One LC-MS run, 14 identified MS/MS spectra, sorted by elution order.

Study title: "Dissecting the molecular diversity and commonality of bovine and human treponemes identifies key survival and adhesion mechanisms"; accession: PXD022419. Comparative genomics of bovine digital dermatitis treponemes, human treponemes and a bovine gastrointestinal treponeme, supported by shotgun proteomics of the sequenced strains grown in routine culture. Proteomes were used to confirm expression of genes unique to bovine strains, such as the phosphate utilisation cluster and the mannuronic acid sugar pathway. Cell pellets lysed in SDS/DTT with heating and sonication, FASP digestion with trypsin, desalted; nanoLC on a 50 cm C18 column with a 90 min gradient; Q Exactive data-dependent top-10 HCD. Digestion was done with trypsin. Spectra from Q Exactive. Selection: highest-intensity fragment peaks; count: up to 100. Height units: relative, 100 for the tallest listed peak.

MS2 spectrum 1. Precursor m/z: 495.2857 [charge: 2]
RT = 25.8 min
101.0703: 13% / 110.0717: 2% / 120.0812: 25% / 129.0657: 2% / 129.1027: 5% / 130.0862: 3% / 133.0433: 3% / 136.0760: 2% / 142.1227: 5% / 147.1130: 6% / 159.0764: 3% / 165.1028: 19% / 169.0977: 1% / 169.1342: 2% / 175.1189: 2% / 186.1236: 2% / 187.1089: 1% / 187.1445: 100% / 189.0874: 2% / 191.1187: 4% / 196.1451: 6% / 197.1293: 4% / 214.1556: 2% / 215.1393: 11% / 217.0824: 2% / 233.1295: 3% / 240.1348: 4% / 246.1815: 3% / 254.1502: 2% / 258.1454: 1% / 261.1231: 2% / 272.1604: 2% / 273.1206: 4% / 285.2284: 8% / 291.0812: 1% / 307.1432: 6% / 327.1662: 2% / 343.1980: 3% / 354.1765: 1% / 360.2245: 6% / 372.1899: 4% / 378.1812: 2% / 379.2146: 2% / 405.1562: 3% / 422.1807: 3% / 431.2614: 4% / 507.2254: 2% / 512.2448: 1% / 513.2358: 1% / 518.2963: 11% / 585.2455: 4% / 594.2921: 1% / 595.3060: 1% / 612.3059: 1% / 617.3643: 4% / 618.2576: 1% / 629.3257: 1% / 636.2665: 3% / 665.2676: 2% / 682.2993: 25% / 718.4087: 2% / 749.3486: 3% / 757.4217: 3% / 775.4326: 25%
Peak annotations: y1 +K = 147.1130, y2 +V = 246.1815, y3 +N = 360.2245, y4 +A = 431.2614, y5 +S = 518.2963, y6 +V = 617.3643, y7 +T = 718.4087, y8 +G = 775.4326, b2 +TL = 215.1393, b3 +G = 272.1604, y1-18 = 129.1027, y1-17 = 130.0862, y3-17 = 343.1980, y8-18 = 757.4217, y8-18^2+ = 379.2146, b2-18 = 197.1293, b3-18 = 254.1502, a2 = 187.1445, internal GT = 159.0764, internal VS-18 = 169.0977, internal VS = 187.1089, internal GTV-18 = 240.1348, internal GTV = 258.1454, internal SAN = 273.1206, internal VSAN = 372.1899
Best candidate: TLGTVSANVK
Conf.: firm
Intensity explained: 56%
Likely also present: FC(cam)PYC(cam)SR (2+), giving y1 = 175.1189, b3 = 405.1562, y3 = 422.1807, y4 = 585.2455, y5 = 682.2993

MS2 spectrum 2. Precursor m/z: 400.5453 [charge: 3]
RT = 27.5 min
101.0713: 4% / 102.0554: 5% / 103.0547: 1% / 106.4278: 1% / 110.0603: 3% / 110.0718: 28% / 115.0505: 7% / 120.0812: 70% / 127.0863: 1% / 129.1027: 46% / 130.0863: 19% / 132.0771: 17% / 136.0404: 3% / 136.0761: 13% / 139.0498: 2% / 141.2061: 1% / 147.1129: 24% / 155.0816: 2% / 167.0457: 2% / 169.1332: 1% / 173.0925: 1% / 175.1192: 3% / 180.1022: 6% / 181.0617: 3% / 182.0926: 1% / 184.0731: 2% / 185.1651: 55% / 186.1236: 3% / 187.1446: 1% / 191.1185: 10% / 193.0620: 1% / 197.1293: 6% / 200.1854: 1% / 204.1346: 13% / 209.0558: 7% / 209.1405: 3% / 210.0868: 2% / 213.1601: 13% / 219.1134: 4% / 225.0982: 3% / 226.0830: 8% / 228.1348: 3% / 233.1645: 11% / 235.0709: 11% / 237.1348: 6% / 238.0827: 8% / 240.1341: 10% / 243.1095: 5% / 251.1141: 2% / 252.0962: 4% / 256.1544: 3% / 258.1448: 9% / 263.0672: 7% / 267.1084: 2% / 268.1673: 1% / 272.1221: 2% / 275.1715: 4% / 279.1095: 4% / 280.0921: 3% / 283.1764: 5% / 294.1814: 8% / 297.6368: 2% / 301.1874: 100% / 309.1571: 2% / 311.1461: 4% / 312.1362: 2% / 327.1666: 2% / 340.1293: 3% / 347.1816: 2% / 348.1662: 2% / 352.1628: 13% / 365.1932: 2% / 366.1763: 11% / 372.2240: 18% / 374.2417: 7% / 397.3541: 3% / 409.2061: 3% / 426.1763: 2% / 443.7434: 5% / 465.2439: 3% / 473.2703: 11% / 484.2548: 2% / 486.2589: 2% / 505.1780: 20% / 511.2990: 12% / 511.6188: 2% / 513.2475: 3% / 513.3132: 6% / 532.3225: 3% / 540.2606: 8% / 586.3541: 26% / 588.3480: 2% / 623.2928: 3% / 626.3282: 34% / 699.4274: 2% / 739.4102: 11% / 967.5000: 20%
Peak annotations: y1 +K = 147.1129, y2 +Q = 275.1715, y3 +V = 374.2417, y4 +H = 511.2990, y4^2+ = 256.1544, y5 +D = 626.3282, y6 +I = 739.4102, y7^2+ +F = 443.7434, b2 +NQ = 243.1095, y1-18 = 129.1027, y1-17 = 130.0863, y2-17 = 258.1448, b2-18 = 225.0982, b2-17 = 226.0830, internal DHV = 352.1628, internal HVQ = 365.1932, internal IDH = 366.1763, internal IDHV = 465.2439, internal FIDH = 513.2475, immonium Q = 101.0713, immonium H = 110.0718, immonium F = 120.0812
Best candidate: NQAFIDHVQK
Conf.: firm
Intensity explained: 38%
Likely also present: VIITAPGK (2+), giving y2 = 204.1346, b2 = 213.1601, y3 = 301.1874, y4 = 372.2240, y5 = 473.2703, y6 = 586.3541

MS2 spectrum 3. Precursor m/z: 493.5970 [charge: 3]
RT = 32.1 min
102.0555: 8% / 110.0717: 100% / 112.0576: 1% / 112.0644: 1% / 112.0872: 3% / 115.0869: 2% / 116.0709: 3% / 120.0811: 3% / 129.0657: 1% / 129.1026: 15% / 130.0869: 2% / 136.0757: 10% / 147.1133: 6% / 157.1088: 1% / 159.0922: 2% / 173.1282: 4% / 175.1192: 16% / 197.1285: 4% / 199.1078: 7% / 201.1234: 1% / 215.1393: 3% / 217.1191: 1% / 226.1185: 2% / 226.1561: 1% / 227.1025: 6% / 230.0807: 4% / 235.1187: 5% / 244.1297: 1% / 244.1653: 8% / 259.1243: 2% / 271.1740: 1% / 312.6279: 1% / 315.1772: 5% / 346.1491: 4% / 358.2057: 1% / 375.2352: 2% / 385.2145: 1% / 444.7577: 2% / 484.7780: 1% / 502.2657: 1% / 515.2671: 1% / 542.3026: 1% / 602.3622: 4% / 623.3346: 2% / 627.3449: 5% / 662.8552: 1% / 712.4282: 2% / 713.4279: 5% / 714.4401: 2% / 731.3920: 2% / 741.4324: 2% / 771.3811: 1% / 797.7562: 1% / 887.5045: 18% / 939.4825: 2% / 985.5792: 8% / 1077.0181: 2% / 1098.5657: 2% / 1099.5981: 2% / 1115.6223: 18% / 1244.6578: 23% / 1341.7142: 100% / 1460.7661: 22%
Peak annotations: y1 +R = 175.1192, y3 +SL = 375.2352, y6 +GAV = 602.3622, y8 +RE = 887.5045, y10 +LD = 1115.6223, y11 +E = 1244.6578, y12 +P = 1341.7142, b2 +HP = 235.1187, y1-18 = 157.1088, y2-17 = 271.1740, y3-17 = 358.2057, b3-18 = 346.1491, internal GA = 129.0657, internal SL-28 = 173.1282, internal PE-28 = 199.1078, internal SL = 201.1234, internal PE = 227.1025, immonium E = 102.0555, immonium H = 110.0717, immonium R-17 = 112.0872
Best candidate: HPELDREGAVSLR
Conf.: firm
Intensity explained: 69%

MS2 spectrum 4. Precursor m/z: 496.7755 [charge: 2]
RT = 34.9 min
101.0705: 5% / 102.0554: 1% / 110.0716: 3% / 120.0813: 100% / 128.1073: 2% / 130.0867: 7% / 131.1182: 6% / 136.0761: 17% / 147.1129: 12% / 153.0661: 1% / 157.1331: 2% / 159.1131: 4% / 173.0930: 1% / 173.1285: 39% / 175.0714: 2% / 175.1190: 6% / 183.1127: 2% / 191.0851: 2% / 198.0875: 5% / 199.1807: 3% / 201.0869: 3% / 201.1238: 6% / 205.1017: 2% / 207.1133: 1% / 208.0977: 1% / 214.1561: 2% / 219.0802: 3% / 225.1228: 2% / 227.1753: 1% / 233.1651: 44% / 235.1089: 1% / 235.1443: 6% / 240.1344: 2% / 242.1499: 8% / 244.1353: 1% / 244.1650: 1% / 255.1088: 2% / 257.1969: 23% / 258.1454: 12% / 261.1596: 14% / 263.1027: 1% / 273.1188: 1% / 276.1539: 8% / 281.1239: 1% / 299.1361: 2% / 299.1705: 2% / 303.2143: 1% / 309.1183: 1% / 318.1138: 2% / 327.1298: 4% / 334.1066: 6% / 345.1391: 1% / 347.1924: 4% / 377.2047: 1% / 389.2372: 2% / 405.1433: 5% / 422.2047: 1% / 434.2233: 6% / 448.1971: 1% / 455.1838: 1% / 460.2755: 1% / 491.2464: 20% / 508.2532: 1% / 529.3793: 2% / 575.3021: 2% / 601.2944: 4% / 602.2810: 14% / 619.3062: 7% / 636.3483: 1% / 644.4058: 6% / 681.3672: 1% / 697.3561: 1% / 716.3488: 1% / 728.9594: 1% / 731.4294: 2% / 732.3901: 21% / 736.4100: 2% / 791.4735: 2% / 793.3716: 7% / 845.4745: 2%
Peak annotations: y1 +K = 147.1129, y2 +E = 276.1539, y3 +A = 347.1924, y4 +S = 434.2233, y5 +G = 491.2464, y6 +Q = 619.3062, y7 +L = 732.3901, y8 +L = 845.4745, b2 +FL = 261.1596, y1-17 = 130.0867, y2-18 = 258.1454, y6-18 = 601.2944, y6-17 = 602.2810, a2 = 233.1651, internal AE-28 = 173.0930, internal LL-28 = 199.1807, internal AE = 201.0869, internal LQ-28 = 214.1561, internal LL = 227.1753, internal LQ = 242.1499, internal QGS-18 = 255.1088, internal QGS = 273.1188, internal LQG = 299.1705, internal GSAE = 345.1391, immonium Q = 101.0705, immonium E = 102.0554, immonium F = 120.0813
Best candidate: FLLQGSAEK
Conf.: firm
Intensity explained: 60%

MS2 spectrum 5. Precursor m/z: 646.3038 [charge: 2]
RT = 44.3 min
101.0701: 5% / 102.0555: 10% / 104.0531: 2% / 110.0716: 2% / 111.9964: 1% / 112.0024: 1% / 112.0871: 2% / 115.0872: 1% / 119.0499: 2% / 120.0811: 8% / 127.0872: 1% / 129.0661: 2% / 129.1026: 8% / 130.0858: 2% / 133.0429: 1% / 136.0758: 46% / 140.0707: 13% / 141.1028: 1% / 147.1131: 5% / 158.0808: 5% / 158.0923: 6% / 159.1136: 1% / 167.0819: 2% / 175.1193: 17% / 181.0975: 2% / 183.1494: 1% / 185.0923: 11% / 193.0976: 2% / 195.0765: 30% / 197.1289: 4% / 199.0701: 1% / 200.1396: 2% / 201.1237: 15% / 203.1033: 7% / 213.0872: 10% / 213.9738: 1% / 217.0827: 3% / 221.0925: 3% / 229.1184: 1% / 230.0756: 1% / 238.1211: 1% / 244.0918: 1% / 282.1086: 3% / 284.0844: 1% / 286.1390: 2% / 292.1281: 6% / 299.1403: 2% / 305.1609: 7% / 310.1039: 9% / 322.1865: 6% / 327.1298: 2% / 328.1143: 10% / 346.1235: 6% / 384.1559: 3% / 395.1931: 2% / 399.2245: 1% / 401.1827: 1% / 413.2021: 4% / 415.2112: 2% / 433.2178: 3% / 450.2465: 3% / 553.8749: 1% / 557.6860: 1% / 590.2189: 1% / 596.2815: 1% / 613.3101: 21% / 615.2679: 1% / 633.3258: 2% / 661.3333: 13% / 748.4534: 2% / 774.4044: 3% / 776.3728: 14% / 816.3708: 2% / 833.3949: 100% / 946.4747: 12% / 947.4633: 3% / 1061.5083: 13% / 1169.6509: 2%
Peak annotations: y1 +R = 175.1193, y2 +F = 322.1865, y3 +Q = 450.2465, y4 +Y = 613.3101, y5 +Y = 776.3728, y6 +G = 833.3949, y7 +I = 946.4747, y8 +D = 1061.5083, b3 +ETD = 346.1235, y1-17 = 158.0923, y2-17 = 305.1609, y3-17 = 433.2178, y4-17 = 596.2815, y6-17 = 816.3708, b2-18 = 213.0872, b3-18 = 328.1143, a1 = 102.0555, a2 = 203.1033, internal GY-28 = 193.0976, internal TD-18 = 199.0701, internal DI-28 = 201.1237, internal TD = 217.0827, internal GY = 221.0925, internal DI = 229.1184, internal DIG = 286.1390, internal YQ = 292.1281, internal GYY = 384.1559, immonium Q = 101.0701, immonium R-17 = 112.0871, immonium F = 120.0811, immonium Y = 136.0758
Best candidate: ETDIGYYQFR
Conf.: firm
Intensity explained: 68%

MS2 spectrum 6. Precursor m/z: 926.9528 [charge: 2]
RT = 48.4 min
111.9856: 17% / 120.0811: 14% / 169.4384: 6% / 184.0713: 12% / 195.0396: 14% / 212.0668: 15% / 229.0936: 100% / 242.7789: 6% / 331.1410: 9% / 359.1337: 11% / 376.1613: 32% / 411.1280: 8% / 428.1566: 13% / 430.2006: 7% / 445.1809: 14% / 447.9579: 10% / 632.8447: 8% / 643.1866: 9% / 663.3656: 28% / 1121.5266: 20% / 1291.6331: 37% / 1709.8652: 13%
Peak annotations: y6 = 663.3656, y10 = 1121.5266, y12 +GI = 1291.6331, b2 +NN = 229.0936, b3 +F = 376.1613, b2-17 = 212.0668, b3-17 = 359.1337, b4-18 = 445.1809, immonium F = 120.0811
Best candidate: NNFSVGIEDDVTNTSIK
Conf.: good
Intensity explained: 67%

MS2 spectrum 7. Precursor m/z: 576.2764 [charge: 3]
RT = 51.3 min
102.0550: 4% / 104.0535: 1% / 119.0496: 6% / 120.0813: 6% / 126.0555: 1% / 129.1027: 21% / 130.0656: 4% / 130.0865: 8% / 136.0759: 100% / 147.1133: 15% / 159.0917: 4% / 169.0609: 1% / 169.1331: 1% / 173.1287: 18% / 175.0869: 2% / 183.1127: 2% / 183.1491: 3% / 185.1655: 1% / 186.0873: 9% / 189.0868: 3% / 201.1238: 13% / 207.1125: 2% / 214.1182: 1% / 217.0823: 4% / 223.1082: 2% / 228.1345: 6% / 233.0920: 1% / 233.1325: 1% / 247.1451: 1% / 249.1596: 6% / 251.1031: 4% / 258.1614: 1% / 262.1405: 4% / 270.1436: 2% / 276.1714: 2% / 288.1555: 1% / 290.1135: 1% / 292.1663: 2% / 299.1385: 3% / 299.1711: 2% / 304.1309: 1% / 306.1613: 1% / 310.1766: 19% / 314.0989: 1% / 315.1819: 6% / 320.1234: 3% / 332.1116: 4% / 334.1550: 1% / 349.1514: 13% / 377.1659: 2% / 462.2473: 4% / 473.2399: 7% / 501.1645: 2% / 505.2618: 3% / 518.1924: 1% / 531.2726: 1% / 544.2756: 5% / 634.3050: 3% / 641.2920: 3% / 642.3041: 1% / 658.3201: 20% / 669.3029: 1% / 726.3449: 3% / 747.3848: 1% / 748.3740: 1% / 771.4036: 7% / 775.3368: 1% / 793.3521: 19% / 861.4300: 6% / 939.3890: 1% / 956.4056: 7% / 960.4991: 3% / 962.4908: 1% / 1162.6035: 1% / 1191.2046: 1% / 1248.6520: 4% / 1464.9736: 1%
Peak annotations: y1 +K = 147.1133, y2 +Y = 310.1766, y3 +Y = 473.2399, y4 +A = 544.2756, y5 +N = 658.3201, y6 +I = 771.4036, b2 +KF = 276.1714, b3 +W = 462.2473, b6 +SED = 793.3521, y1-18 = 129.1027, y1-17 = 130.0865, y2-18 = 292.1663, y5-17 = 641.2920, b2-18 = 258.1614, b4-18 = 531.2726, b6-18 = 775.3368, b7-17 = 939.3890, internal NA = 186.0873, internal SE-28 = 189.0868, internal SE = 217.0823, internal IN = 228.1345, internal INA = 299.1711, internal FW-28 = 306.1613, internal SED-18 = 314.0989, internal SED = 332.1116, internal FW = 334.1550, internal NAY = 349.1514, internal WSED = 518.1924, immonium E = 102.0550, immonium F = 120.0813, immonium Y = 136.0759, immonium W = 159.0917
Best candidate: KFWSEDYINAYYK
Conf.: firm
Intensity explained: 68%
Likely also present: ISIYSSLVNLEKDDK (3+), giving b2 = 201.1238, y2 = 262.1405, y3 = 377.1659, y4 = 505.2618, y5 = 634.3050, y6 = 747.3848, y7 = 861.4300, y8 = 960.4991

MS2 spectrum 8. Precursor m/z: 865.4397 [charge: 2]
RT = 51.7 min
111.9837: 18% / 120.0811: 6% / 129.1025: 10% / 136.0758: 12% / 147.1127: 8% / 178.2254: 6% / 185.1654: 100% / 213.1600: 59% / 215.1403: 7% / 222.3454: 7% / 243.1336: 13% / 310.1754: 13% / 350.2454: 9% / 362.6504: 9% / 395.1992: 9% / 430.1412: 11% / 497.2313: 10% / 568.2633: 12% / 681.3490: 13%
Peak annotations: y1 +K = 147.1127, y2 +Y = 310.1754, y4 +EE = 568.2633, y5 +I = 681.3490, b2 +VI = 213.1600, y1-18 = 129.1025, a2 = 185.1654, internal IE-28 = 215.1403, internal IE = 243.1336, immonium Y = 136.0758
Best candidate: VIIEGM(ox)NLYIEEYK
Conf.: good
Intensity explained: 74%

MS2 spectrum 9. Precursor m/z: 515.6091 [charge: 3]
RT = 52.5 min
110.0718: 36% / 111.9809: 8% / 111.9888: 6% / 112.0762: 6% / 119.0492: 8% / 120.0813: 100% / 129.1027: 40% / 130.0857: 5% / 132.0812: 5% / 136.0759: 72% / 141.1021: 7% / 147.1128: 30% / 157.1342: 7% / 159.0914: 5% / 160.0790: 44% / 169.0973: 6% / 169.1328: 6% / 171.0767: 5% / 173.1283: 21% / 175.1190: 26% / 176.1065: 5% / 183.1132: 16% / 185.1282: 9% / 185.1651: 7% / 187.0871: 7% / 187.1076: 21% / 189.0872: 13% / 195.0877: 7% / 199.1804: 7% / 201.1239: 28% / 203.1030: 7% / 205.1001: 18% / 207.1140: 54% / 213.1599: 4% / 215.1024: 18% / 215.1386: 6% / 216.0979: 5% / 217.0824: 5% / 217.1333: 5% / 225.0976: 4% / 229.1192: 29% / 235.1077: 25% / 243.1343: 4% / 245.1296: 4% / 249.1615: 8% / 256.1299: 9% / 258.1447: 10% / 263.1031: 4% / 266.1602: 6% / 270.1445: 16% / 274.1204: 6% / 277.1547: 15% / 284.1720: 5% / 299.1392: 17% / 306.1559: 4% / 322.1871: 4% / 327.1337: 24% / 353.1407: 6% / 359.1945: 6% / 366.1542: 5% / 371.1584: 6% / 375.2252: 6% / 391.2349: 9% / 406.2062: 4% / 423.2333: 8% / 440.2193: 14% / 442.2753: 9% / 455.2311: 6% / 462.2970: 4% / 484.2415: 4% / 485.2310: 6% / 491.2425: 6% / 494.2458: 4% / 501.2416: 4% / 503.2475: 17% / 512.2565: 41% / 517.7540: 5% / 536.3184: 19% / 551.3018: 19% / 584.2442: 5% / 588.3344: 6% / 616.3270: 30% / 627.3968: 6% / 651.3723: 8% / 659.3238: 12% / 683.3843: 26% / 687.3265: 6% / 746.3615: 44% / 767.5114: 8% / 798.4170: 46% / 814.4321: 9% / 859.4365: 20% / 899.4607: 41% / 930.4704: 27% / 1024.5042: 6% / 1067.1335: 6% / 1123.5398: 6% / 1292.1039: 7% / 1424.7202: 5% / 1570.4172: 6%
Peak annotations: y1 +K = 147.1128, y2 +H = 284.1720, y5 +GGG = 455.2311, y6 +G = 512.2565, y7 +F = 659.3238, y8 +S = 746.3615, y9 +L = 859.4365, y10 +A = 930.4704, b2 +ID = 229.1192, y1-18 = 129.1027, y1-17 = 130.0857, y2-18 = 266.1602, b5-18 = 484.2415, a2 = 201.1239, internal SSIA = 359.1945, immonium H = 110.0718, immonium F = 120.0813
Best candidate: IDVSSIALSFGGGGHK
Conf.: firm
Intensity explained: 31%
Likely also present: MTDFLTFR (2+), giving y1 = 175.1190, y2 = 322.1871, y3 = 423.2333, y4 = 536.3184, y5 = 683.3843, y6 = 798.4170, y7 = 899.4607

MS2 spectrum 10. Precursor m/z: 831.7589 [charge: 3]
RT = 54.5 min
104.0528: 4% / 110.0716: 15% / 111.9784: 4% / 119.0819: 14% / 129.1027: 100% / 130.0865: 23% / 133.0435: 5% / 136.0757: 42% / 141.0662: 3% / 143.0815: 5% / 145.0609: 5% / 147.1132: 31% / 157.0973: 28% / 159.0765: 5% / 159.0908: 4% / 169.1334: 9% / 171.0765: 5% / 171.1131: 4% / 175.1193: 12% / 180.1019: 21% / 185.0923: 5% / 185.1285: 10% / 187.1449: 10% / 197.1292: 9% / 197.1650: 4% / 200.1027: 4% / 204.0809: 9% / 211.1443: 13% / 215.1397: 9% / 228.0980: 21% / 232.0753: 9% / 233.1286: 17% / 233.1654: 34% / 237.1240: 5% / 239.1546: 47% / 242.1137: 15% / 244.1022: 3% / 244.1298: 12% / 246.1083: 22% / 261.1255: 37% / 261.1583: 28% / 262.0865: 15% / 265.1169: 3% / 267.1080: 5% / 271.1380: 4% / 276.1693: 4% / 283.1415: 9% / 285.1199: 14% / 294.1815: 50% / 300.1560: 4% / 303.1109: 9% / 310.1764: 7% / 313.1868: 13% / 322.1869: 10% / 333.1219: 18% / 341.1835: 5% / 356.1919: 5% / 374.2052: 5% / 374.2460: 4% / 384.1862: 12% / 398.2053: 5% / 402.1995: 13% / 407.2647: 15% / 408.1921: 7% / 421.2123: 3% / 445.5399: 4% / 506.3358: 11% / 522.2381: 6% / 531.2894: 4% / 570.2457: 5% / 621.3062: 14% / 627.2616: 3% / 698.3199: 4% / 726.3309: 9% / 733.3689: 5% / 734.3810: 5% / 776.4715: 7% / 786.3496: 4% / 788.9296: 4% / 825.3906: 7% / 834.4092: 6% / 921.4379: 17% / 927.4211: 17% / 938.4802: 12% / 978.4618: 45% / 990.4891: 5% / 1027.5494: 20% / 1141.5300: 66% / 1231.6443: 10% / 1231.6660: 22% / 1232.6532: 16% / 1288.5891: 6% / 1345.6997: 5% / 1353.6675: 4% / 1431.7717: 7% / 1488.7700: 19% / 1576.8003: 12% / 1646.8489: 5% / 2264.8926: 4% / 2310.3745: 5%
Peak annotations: y1 +K = 147.1132, y2 +F = 294.1815, y3 +I = 407.2647, y4 +V = 506.3358, y7 +NGV = 776.4715, y12 = 1231.6660, y14 +SL = 1431.7717, y17 +ASG = 1646.8489, b2 +GV = 157.0973, b3 +S = 244.1298, b5 +GT = 402.1995, y1-17 = 130.0865, y2-18 = 276.1693, b4-18 = 283.1415, b5-18 = 384.1862, a2 = 129.1027, a5 = 374.2052, internal SGT-18 = 228.0980, internal SGT = 246.1083, internal NGV = 271.1380, internal C(cam)AA = 303.1109, internal TC(cam)A = 333.1219, immonium H = 110.0716, immonium C(cam) = 133.0435
Best candidate: GVSGTITC(cam)AASGSLGFGGHNGVVIFK
Conf.: firm
Intensity explained: 34%

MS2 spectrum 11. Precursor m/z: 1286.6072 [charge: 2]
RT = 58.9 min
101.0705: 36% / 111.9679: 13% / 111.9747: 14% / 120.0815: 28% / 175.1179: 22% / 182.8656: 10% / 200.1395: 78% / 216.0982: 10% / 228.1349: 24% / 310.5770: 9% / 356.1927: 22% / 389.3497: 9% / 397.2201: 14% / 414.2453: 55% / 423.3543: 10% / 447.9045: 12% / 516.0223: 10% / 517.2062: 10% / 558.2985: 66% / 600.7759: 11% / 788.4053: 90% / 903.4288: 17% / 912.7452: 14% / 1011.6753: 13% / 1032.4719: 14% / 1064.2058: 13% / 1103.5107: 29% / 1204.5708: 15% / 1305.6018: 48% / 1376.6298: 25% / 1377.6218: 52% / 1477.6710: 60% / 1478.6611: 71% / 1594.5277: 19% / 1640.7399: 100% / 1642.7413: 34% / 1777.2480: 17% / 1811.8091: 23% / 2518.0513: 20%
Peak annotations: y1 +R = 175.1179, y4 +PAA = 414.2453, y6 +GS = 558.2985, y8 +MV = 788.4053, y9 +D = 903.4288, y10 +E = 1032.4719, y11 +A = 1103.5107, y12 +T = 1204.5708, y13 +T = 1305.6018, y14 +A = 1376.6298, y15 +T = 1477.6710, y16 +Y = 1640.7399, b2 +NI = 228.1349, b3 +Q = 356.1927, y4-17 = 397.2201, a2 = 200.1395, internal QS = 216.0982, immonium Q = 101.0705, immonium F = 120.0815
Best candidate: NIQSGFDGIYTATTAEDMVGSPAAR
Conf.: firm
Intensity explained: 66%

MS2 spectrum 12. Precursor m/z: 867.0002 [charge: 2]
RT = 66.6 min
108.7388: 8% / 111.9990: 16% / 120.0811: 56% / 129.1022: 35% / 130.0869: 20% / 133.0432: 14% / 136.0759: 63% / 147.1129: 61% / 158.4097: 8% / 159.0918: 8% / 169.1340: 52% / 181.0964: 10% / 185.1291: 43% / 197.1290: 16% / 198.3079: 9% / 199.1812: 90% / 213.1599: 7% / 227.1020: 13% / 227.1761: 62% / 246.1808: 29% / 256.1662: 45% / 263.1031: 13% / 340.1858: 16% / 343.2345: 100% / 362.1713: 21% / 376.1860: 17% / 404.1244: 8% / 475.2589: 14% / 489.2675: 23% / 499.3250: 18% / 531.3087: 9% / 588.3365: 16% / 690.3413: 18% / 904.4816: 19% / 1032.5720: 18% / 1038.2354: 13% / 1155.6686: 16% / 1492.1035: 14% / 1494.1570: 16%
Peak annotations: y1 +K = 147.1129, y2 +V = 246.1808, y3 +P = 343.2345, y5 +GV = 499.3250, y8 +EFE = 904.4816, y9 +K = 1032.5720, b2 +IL = 227.1761, b4 +FD = 489.2675, b5 +V = 588.3365, y1-18 = 129.1022, y1-17 = 130.0869, a2 = 199.1812, internal VP-28 = 169.1340, internal VP = 197.1290, internal VI = 213.1599, internal FD = 263.1031, internal FDV = 362.1713, internal LFD = 376.1860, internal LFDV = 475.2589, immonium F = 120.0811
Best candidate: ILFDVIKEFEGVPVK
Conf.: firm
Intensity explained: 66%

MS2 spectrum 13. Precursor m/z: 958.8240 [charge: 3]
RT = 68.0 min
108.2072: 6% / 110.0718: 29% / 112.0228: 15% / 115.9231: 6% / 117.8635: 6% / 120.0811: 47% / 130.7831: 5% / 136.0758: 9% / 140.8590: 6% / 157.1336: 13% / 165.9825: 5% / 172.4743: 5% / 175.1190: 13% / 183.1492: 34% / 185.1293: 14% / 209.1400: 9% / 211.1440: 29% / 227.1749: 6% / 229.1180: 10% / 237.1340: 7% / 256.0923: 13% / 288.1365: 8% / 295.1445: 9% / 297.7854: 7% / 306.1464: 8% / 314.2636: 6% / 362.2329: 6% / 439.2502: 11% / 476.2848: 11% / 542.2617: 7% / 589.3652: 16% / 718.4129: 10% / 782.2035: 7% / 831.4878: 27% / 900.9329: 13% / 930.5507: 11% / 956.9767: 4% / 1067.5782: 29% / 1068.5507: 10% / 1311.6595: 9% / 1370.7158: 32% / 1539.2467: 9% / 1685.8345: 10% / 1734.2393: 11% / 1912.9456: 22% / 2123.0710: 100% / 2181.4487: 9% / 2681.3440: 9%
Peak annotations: y1 +R = 175.1190, y4 +TTV = 476.2848, y5 +L = 589.3652, y6 +E = 718.4129, y7 +I = 831.4878, y8 +V = 930.5507, y12 = 1370.7158, y17 = 1912.9456, y17^2+ = 956.9767, y19 +PI = 2123.0710, b2 +LA = 185.1293, a2 = 157.1336, internal PI-28 = 183.1492, internal HV-28 = 209.1400, internal PI = 211.1440, internal IL = 227.1749, internal LD = 229.1180, internal HV = 237.1340, internal FF = 295.1445, internal PILD = 439.2502, immonium H = 110.0718, immonium F = 120.0811
Best candidate: LADGTFFPILDENASSEHVIELTTVR
Conf.: good
Intensity explained: 67%

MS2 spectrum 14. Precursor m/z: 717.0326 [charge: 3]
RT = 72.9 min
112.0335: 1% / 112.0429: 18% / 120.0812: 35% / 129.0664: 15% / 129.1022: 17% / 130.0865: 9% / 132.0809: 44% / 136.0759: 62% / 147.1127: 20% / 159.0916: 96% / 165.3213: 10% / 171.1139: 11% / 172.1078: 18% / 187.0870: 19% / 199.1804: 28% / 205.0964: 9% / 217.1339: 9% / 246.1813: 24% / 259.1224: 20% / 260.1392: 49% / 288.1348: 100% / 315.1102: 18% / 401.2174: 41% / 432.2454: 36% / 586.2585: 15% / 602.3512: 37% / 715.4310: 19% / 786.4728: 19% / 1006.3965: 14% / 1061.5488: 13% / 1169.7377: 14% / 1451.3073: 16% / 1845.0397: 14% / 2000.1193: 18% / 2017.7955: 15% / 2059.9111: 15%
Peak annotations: y1 +K = 147.1127, y2 +V = 246.1813, y4 +GE = 432.2454, y6 +AV = 602.3512, y7 +L = 715.4310, y8 +A = 786.4728, b2 +TW = 288.1348, b3 +I = 401.2174, y1-18 = 129.1022, y1-17 = 130.0865, a2 = 260.1392, internal AV = 171.1139, internal PGC(cam) = 315.1102, immonium Y = 136.0759, immonium W = 159.0916
Best candidate: TWIIEPGC(cam)YGWALAVGEVK
Conf.: good
Intensity explained: 61%